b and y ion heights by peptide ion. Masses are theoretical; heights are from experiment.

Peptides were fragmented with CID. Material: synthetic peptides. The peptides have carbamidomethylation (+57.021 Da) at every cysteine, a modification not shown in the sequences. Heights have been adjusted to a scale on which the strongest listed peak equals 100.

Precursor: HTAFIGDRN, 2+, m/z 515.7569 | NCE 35
229.11:1 "b4^2" | 231.11:1 "y4^2" | 239.11:44 "b2" | 285.66:1 "b5^2" |
287.65:1 "y5^2" | 289.16:20 "y2" | 310.15:4 "b3" | 361.19:1 "y6^2" |
371.68:1 "b7^2" | 404.19:3 "y3" | 447.23:1 "y8^2" | 449.73:13 "b8^2" |
457.22:10 "b4" | 461.21:24 "y4" | 570.30:13 "b5" | 574.29:15 "y5" |
627.32:1 "b6" | 721.36:30 "y6" | 742.35:11 "b7" | 792.40:100 "y7" |
893.45:39 "y8" | 898.45:1 "b8"

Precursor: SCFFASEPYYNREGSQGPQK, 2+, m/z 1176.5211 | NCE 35
372.22:2 "y3" | 395.14:3 "b3" | 429.25:7 "y4" | 542.21:2 "b4" |
557.30:2 "y5" | 613.24:4 "b5" | 632.31:1 "y11^2" | 644.34:2 "y6" |
700.28:1 "b6" | 701.36:9 "y7" | 713.84:1 "y12^2" | 762.37:16 "y13^2" |
826.89:3 "y14^2" | 829.32:4 "b7" | 830.40:6 "y8" | 854.86:1 "b14^2" |
870.40:11 "y15^2" | 898.37:1 "b15^2" | 905.92:11 "y16^2" | 926.37:1 "b8" |
986.50:6 "y9" | 990.91:1 "b17^2" | 1039.44:1 "b18^2" | 1089.43:1 "b9" |
1100.54:14 "y10" | 1133.01:1 "y19^2" | 1252.50:1 "b10" | 1263.61:11 "y11" |
1366.54:1 "b11" | 1426.67:4 "y12" | 1522.64:5 "b12" | 1523.72:100 "y13" |
1651.68:10 "b13" | 1652.77:18 "y14" | 1708.71:3 "b14" | 1739.80:12 "y15" |
1795.74:3 "b15" | 1810.84:5 "y16" | 1923.80:8 "b16" | 1957.90:2 "y17" |
1980.82:5 "b17"

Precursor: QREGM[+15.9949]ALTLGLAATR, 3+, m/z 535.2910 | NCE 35
174.11:1 "y3^2" | 175.12:4 "y1" | 236.12:1 "b4^2" | 266.17:2 "y5^2" |
276.17:21 "y2" | 285.17:1 "b2" | 294.68:1 "y6^2" | 345.16:2 "b6^2" |
347.20:47 "y3" | 351.22:5 "y7^2" | 401.70:27 "b7^2" | 401.74:27 "y8^2" |
414.21:1 "b3" | 418.24:48 "y4" | 452.22:29 "b8^2" | 458.28:3 "y9^2" |
471.23:2 "b4" | 493.80:1 "y10^2" | 508.76:85 "b9^2" | 531.32:13 "y5" |
567.32:1 "y11^2" | 588.35:100 "y6" | 593.82:60 "b11^2" | 618.27:3 "b5" |
629.33:74 "b12^2" | 660.35:1 "y13^2" | 664.85:23 "b13^2" | 689.30:5 "b6" |
701.43:17 "y7" | 715.38:14 "b14^2" | 802.39:25 "b7" | 802.48:25 "y8" |
903.44:5 "b8" | 915.56:1 "y9" | 986.60:1 "y10" | 1016.52:1 "b9" |
1073.54:1 "b10" | 1190.66:1 "y12"

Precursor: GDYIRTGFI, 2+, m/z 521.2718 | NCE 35
173.06:3 "b2" | 279.17:27 "y2" | 297.17:1 "y5^2" | 303.16:1 "b5^2" |
336.12:37 "b3" | 336.19:37 "y3" | 353.72:1 "y6^2" | 382.19:1 "b7^2" |
435.25:96 "y7^2" | 437.24:27 "y4" | 449.20:20 "b4" | 455.72:39 "b8^2" |
492.76:7 "y8^2" | 593.34:100 "y5" | 605.30:34 "b5" | 706.35:61 "b6" |
706.42:61 "y6" | 763.37:22 "b7" | 869.49:12 "y7" | 910.44:42 "b8"

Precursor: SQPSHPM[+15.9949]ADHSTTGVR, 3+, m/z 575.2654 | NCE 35
175.12:1 "y1" | 216.10:100 "b2" | 269.12:1 "b5^2" | 274.19:1 "y2" |
313.15:1 "b3" | 331.21:2 "y3" | 379.20:18 "y7^2" | 400.18:2 "b4" |
432.26:5 "y4" | 436.71:3 "y8^2" | 472.23:1 "y9^2" | 533.30:18 "y5" |
537.24:11 "b5" | 594.28:94 "y11^2" | 596.25:5 "b11^2" | 620.34:25 "y6" |
634.29:1 "b6" | 646.77:3 "b12^2" | 662.81:42 "y12^2" | 697.29:7 "b13^2" |
706.32:36 "y13^2" | 725.80:1 "b14^2" | 757.40:28 "y7" | 781.33:1 "b7" |
852.37:1 "b8" | 872.42:1 "y8" | 943.46:2 "y9" | 967.39:4 "b9" |
1090.49:1 "y10" | 1187.55:12 "y11"

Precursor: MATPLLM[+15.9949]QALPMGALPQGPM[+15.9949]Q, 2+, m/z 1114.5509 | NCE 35
391.16:1 "y3" | 401.19:1 "b4" | 448.19:4 "y4" | 514.27:1 "b5" |
576.24:1 "y5" | 627.35:1 "b6" | 673.30:48 "y6" | 774.39:3 "b7" |
786.38:11 "y7" | 857.42:3 "y8" | 902.45:4 "b8" | 914.44:3 "y9" |
973.48:9 "b9" | 1045.48:2 "y10" | 1086.57:90 "b10" | 1142.53:100 "y11" |
1183.62:1 "b11" | 1255.62:11 "y12" | 1314.66:4 "b12" | 1326.65:4 "y13" |
1371.68:2 "b13" | 1442.72:9 "b14" | 1454.71:5 "y14" | 1555.80:46 "b15" |
1601.75:3 "y15" | 1652.86:1 "b16" | 1714.83:1 "y16" | 1780.92:4 "b17" |
1837.94:1 "b18"

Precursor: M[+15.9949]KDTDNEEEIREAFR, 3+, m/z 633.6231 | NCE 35
196.09:1 "b3^2" | 197.12:1 "y3^2" | 276.14:4 "b2" | 304.12:1 "b5^2" |
322.19:1 "y2" | 339.69:1 "y5^2" | 361.14:1 "b6^2" | 391.16:3 "b3" |
393.22:2 "y3" | 396.23:13 "y6^2" | 460.75:4 "y7^2" | 490.19:1 "b8^2" |
492.21:1 "b4" | 522.27:2 "y4" | 525.27:12 "y8^2" | 589.79:5 "y9^2" |
607.24:12 "b5" | 611.25:1 "b10^2" | 646.82:34 "y10^2" | 678.37:1 "y5" |
689.30:1 "b11^2" | 704.33:14 "y11^2" | 721.28:1 "b6" | 753.82:2 "b12^2" |
754.85:51 "y12^2" | 789.34:1 "b13^2" | 791.45:2 "y6" | 812.37:100 "y13^2" |
850.32:2 "b7" | 862.88:2 "b14^2" | 876.41:8 "y14^2" | 920.49:1 "y7" |
979.37:1 "b8" | 1049.54:1 "y8" | 1108.41:2 "b9" | 1178.58:1 "y9" |
1221.49:1 "b10" | 1292.62:1 "y10"

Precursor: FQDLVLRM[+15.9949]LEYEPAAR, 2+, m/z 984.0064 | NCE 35
391.16:3 "b3" | 414.25:85 "y4" | 474.74:1 "y8^2" | 504.25:2 "b4" |
510.27:1 "b8^2" | 543.29:7 "y5" | 548.26:2 "y9^2" | 603.31:3 "b5" |
626.31:3 "y10^2" | 631.33:4 "b10^2" | 706.35:72 "y6" | 712.87:3 "b11^2" |
716.40:6 "b6" | 732.39:4 "y12^2" | 777.39:7 "b12^2" | 788.93:100 "y13^2" |
825.91:7 "b13^2" | 835.39:17 "y7" | 846.44:20 "y14^2" | 861.43:8 "b14^2" |
872.50:17 "b7" | 896.95:8 "b15^2" | 910.47:31 "y15^2" | 948.48:27 "y8" |
1019.53:2 "b8" | 1095.51:18 "y9" | 1132.62:5 "b9" | 1251.61:3 "y10" |
1261.66:37 "b10" | 1364.70:3 "y11" | 1424.72:7 "b11" | 1463.77:1 "y12" |
1553.77:57 "b12" | 1576.85:1 "y13" | 1650.82:1 "b13" | 1691.88:1 "y14" |
1721.86:1 "b14" | 1792.89:11 "b15" | 1819.94:3 "y15"

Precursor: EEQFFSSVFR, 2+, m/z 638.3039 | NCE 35
259.09:3 "b2" | 298.16:1 "y5^2" | 322.19:35 "y2" | 387.15:5 "b3" |
421.26:12 "y3" | 445.23:1 "y7^2" | 508.29:36 "y4" | 509.26:19 "y8^2" |
534.22:7 "b4" | 573.78:1 "y9^2" | 595.32:100 "y5" | 681.29:9 "b5" |
742.39:68 "y6" | 768.32:5 "b6" | 855.35:2 "b7" | 889.46:35 "y7" |
954.42:5 "b8" | 1017.52:11 "y8" | 1101.49:3 "b9" | 1146.56:1 "y9"

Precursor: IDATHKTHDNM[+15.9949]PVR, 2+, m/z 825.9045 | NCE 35
274.19:1 "y2" | 300.16:1 "b3" | 371.24:7 "y3" | 384.21:1 "b7^2" |
401.20:1 "b4" | 493.23:2 "y8^2" | 510.25:7 "b9^2" | 518.28:3 "y4" |
538.26:14 "b5" | 557.28:2 "y9^2" | 625.81:15 "y10^2" | 632.32:54 "y5" |
640.79:1 "b11^2" | 666.36:28 "b6" | 676.33:9 "y11^2" | 711.85:100 "y12^2" |
738.85:2 "b13^2" | 747.35:14 "y6" | 767.40:10 "b7" | 769.36:6 "y13^2" |
884.40:19 "y7" | 904.46:9 "b8" | 985.45:41 "y8" | 1019.49:57 "b9" |
1113.55:17 "y9" | 1133.53:3 "b10" | 1250.61:2 "y10" | 1280.57:5 "b11" |
1351.65:1 "y11" | 1377.62:1 "b12" | 1422.69:1 "y12" | 1476.69:5 "b13"

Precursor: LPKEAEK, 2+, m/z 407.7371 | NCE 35
147.11:10 "y1" | 211.14:7 "b2" | 238.62:1 "y4^2" | 270.16:1 "b5^2" |
276.16:5 "y2" | 302.67:27 "y5^2" | 334.68:4 "b6^2" | 339.24:5 "b3" |
347.19:7 "y3" | 351.20:100 "y6^2" | 468.28:4 "b4" | 476.24:13 "y4" |
539.32:4 "b5" | 604.33:26 "y5" | 668.36:20 "b6" | 701.38:30 "y6"